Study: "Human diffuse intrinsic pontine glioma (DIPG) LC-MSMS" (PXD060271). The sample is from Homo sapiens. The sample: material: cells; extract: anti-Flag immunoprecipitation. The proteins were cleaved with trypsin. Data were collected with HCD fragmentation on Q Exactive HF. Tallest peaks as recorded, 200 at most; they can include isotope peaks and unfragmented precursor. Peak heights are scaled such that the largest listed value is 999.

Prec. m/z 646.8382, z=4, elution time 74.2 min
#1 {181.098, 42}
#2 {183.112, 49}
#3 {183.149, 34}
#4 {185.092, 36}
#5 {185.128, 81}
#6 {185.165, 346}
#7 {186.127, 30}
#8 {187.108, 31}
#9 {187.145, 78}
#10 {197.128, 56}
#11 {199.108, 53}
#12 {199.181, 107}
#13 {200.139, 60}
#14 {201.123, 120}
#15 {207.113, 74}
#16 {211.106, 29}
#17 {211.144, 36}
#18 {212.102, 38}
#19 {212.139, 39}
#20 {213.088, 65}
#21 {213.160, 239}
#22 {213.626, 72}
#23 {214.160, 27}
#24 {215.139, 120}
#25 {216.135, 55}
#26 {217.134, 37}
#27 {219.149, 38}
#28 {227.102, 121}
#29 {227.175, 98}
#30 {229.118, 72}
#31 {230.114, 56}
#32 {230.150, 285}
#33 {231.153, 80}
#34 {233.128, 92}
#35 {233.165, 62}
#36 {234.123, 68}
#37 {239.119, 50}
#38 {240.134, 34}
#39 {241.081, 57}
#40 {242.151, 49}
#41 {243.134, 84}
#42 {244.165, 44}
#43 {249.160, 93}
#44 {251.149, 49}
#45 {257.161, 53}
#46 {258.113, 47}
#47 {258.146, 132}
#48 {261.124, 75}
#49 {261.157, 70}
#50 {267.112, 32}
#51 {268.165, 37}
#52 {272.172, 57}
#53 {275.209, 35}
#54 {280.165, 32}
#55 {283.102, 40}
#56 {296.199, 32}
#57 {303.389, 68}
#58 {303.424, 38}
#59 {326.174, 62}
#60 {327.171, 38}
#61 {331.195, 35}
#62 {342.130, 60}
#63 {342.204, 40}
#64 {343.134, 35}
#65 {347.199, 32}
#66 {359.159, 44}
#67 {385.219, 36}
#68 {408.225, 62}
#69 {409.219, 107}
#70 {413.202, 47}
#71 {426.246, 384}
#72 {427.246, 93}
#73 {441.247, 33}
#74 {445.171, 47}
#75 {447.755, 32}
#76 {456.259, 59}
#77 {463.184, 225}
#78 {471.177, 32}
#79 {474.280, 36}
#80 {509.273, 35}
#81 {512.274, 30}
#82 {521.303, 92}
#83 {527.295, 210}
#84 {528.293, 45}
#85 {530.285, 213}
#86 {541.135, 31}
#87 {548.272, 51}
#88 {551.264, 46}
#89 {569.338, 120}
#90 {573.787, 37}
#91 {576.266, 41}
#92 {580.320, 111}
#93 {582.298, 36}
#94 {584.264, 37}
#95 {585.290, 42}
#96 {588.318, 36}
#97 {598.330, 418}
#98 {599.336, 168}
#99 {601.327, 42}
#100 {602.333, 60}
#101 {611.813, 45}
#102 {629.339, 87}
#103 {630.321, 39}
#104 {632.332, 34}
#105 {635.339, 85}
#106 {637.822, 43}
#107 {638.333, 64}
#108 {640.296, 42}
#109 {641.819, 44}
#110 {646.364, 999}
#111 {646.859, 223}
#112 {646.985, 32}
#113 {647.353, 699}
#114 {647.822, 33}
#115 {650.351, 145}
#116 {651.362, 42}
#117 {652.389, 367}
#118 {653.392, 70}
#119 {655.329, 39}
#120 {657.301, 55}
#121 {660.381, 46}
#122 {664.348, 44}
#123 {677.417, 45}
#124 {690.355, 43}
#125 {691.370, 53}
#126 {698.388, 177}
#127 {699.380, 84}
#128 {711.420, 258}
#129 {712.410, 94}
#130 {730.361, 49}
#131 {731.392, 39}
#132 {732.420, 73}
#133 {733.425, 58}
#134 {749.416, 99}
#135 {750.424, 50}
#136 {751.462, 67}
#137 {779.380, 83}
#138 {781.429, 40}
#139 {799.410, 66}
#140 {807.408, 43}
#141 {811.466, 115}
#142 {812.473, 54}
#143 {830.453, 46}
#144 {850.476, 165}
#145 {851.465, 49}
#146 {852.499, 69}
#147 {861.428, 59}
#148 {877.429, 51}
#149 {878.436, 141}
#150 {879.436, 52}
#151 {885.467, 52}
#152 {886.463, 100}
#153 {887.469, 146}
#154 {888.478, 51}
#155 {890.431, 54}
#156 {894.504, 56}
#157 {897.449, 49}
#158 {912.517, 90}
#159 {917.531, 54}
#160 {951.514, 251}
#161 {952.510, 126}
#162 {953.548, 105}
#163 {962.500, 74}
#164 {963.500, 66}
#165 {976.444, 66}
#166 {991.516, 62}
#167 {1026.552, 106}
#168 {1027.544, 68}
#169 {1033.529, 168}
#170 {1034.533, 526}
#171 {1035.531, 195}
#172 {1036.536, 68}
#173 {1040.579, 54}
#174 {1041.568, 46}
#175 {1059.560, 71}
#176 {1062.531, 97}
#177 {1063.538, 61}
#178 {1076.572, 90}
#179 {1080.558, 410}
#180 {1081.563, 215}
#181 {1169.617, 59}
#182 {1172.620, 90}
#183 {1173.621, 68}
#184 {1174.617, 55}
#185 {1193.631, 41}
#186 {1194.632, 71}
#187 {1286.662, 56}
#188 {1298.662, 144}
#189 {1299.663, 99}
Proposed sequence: KQQAIELTQEEPYSDIIATPGPR, 99%
Elemental formula: C113H182N30O39; Monoisotopic mass: 2583.3180 Da; Intensity explained: 23%; Backbone bonds with an ion: 16 of 22; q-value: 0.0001; Taxon: Homo sapiens; Residues the ladder does not order: K1-Q2, P12-Y13, S14-I16, P20-G21, P22-R23
Ions assigned:
213.626 → y(4)++
240.134 → b(2)-NH3
257.161 → b(2)
272.172 → y(2)
342.204 → int. DII
347.199 → y(7)-H2O++
359.159 → int. TQE
385.219 → b(3)
409.219 → y(4)-NH3
426.246 → y(4)
427.246 → y(4) 13C
441.247 → int. QQAI
447.755 → b(8)-H2O++
456.259 → b(4)
463.184 → int. PYSD
509.273 → y(5)-H2O
512.274 → b(9)-NH3++
527.295 → y(5)
528.293 → y(5) 13C
569.338 → b(5)
576.266 → int. PYSDI
580.320 → y(6)-H2O
598.330 → y(6)
599.336 → y(6) 13C
635.339 → y(12)-NH3++
698.388 → b(6)
711.420 → y(7)
811.466 → b(7)
812.473 → b(7) 13C
878.436 → y(16)-H2O++
894.504 → b(8)-H2O
912.517 → b(8)
1026.552 → y(10)
1040.579 → b(9)
1169.617 → b(10)
1286.662 → y(12)
1298.662 → b(11)
1299.663 → b(11) 13C